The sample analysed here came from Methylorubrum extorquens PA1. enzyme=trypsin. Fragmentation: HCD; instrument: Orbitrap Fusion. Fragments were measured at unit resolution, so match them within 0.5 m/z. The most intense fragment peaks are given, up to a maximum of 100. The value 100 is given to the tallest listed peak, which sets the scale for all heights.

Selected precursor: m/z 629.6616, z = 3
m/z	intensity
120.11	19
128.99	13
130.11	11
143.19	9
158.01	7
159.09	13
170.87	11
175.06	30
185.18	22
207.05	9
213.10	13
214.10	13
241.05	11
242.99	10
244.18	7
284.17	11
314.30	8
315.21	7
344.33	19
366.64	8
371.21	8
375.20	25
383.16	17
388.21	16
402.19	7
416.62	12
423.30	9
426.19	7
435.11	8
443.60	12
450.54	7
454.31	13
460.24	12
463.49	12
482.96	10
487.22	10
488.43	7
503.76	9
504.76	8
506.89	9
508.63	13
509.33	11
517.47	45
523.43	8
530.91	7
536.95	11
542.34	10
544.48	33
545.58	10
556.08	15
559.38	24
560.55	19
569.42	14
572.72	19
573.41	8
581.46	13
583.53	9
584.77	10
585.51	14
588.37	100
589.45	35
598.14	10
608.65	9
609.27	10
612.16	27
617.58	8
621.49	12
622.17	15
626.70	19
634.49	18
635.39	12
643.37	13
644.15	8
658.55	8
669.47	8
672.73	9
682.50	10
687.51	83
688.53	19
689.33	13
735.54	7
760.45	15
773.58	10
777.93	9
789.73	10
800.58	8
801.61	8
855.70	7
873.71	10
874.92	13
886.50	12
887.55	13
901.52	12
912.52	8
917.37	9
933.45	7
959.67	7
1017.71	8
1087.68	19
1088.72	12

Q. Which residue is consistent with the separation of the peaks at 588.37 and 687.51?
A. The gap amounts to 99.14; the matching residue is valine (V) at residue mass 99.07.

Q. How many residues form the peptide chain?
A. Residues: 17.

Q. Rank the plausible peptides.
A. MPIYEPGLDALVAENVR (99%)

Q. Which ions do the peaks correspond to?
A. 588.37 [y5], 687.51 [y6], 517.47 [y4], 589.45 [y5 M+1], 544.48 [b10 2+], 175.06 [y1], 1087.68 [b10], 688.53 [y6 M+1], 634.49 [b5], 388.21 [y3], 1088.72 [b10 M+1], 901.52 [b8], 773.58 [y14 2+], 800.58 [y7], 314.30 [a3], 669.47 [y6-H2O]